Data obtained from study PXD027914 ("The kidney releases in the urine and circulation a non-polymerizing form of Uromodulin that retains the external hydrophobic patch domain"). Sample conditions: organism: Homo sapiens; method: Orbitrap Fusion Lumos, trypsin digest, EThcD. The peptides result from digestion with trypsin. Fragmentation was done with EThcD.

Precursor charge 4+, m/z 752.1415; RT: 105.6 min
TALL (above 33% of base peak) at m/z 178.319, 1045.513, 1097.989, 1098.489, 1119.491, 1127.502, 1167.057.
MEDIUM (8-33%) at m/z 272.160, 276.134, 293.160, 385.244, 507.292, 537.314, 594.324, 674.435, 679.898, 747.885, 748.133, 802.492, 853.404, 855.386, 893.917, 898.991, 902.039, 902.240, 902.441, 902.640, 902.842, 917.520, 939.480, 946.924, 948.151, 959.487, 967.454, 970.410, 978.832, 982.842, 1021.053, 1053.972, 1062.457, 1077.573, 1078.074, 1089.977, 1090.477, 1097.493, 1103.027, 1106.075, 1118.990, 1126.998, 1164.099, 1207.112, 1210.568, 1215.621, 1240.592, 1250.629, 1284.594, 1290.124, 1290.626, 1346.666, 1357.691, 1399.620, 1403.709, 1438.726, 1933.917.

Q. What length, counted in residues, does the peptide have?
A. A total of 28 residues.

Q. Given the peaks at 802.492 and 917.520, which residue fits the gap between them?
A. The spacing comes out at 115.028. That corresponds to aspartate (D), residue mass 115.027.

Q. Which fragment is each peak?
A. 276.134 (b2) | 293.160 (c2) | 507.292 (c4) | 537.314 (z9^2+) | 594.324 (c5) | 674.435 (z6) | 679.898 (z12^2+) | 747.885 (p-17^4+) | 748.133 (p-17^4+ 13C) | 802.492 (z7) | 853.404 (c8) | 898.991 (z16^2+) | 917.520 (z8) | 948.151 (z27^3+) | 959.487 (c27^3+) | 967.454 (c9) | 1045.513 (c20^2+) | 1077.573 (z20^2+) | 1078.074 (z20^2+ 13C) | 1103.027 (c21^2+) | 1106.075 (z21^2+) | 1167.057 (c22^2+) | 1207.112 (z23^2+) | 1210.568 (c12) | 1240.592 (c23^2+) | 1250.629 (z24^2+) | 1290.124 (c24^2+) | 1290.626 (c24^2+ 13C) | 1346.666 (c25^2+) | 1357.691 (z26^2+) | 1438.726 (c27^2+) | 1933.917 (c19)

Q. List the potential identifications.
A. FQTLSSDGNAATDVSHATIRDQFVLLAK 99%

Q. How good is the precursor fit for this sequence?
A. The m/z should be 752.1386 in theory, so the error is +3.8 ppm.

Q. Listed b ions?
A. b2.

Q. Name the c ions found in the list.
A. c2, c4, c5, c8, c9, c12, c19, c20, c21, c22, c23, c24, c25 and c27.

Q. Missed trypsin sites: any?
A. 1 missed, following R20.